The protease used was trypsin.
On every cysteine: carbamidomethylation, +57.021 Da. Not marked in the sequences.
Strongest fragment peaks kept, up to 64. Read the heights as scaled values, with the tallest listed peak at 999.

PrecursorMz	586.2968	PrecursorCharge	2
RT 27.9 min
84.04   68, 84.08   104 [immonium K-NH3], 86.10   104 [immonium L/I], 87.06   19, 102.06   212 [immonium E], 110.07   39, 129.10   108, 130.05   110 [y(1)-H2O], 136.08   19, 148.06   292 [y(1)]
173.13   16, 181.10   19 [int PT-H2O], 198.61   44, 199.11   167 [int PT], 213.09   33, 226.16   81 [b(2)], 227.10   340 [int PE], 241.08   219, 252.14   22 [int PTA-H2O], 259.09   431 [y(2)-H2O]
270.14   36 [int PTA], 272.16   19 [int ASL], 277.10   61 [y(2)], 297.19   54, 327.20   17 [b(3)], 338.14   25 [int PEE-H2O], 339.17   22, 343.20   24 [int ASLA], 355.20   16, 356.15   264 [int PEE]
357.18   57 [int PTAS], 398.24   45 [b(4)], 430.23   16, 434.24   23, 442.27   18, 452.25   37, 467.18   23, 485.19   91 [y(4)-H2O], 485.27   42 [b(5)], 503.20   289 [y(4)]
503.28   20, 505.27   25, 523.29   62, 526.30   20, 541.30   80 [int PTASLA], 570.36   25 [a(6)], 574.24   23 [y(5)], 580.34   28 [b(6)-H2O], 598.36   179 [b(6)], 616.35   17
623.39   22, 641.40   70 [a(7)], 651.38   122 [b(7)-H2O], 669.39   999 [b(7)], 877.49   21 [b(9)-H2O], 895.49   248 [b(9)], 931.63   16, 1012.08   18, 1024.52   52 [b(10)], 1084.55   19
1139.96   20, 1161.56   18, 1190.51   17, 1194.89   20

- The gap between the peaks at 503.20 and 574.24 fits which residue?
  Taking the difference yields 71.04, in agreement with alanine (A), residue mass 71.04.

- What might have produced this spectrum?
  1. KPTASLAPEEE | confident, 99%

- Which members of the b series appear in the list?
  b2, b3, b4, b5, b6, b7, b9 and b10.